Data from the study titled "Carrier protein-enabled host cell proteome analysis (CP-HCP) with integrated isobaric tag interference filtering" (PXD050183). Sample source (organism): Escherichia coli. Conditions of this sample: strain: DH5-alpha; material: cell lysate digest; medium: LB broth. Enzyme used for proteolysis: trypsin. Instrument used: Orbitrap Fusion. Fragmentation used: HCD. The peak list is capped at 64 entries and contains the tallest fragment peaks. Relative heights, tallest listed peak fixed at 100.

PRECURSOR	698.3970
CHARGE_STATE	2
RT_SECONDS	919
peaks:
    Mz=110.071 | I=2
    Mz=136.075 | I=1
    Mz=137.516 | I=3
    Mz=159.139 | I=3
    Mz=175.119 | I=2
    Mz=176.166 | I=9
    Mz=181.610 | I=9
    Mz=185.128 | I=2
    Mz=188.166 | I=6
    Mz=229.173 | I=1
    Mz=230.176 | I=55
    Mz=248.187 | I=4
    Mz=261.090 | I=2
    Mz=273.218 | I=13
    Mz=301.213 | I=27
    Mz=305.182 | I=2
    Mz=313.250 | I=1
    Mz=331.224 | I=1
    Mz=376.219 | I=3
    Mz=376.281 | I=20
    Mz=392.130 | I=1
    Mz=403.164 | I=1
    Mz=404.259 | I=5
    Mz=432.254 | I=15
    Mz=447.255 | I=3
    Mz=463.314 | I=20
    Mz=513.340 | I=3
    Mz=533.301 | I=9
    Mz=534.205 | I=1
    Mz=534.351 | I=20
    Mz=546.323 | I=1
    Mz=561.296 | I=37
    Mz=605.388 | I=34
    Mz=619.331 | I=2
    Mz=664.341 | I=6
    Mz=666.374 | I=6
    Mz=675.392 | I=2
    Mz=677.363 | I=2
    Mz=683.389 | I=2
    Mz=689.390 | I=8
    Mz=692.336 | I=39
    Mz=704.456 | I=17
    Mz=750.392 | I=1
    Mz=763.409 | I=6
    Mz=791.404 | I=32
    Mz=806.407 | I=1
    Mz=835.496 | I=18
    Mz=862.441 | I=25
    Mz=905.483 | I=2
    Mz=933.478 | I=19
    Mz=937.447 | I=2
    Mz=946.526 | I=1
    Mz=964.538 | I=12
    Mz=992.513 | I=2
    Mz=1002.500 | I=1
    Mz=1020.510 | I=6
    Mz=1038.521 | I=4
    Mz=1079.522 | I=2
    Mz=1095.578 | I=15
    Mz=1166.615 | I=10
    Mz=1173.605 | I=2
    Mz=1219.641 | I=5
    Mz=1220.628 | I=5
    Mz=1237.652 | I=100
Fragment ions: 261.090 (internal ME); 273.218 (a1); 301.213 (b1); 376.281 (y1); 404.259 (a2); 432.254 (b2); 463.314 (y2); 533.301 (a3); 534.351 (y3); 561.296 (b3); 605.388 (y4); 664.341 (a4); 689.390 (parent-H2O++); 692.336 (b4); 704.456 (y5); 763.409 (a5); 791.404 (b5); 835.496 (y6); 862.441 (b6); 905.483 (a7); 933.478 (b7); 946.526 (y7-H2O); 964.538 (y7); 992.513 (a8); 1002.500 (b8-H2O); 1020.510 (b8); 1095.578 (y8)
Possible peptides:
1) [+229.1629]-AMEMVAASK[+229.1629], probability 0.99
Modified residues: a TMT 6/10/11-plex tag on the N-terminus and a TMT 6/10/11-plex tag on K9 | Molecular formula: C54[13C]8H108N12[15N]2O17S2 | Calculated monoisotopic mass: 1394.7667 Da | Precursor mass error: +9.1 ppm | Bond coverage: 8 of 8 | Protein's organism: Escherichia coli | Order not fixed by the main ion series: none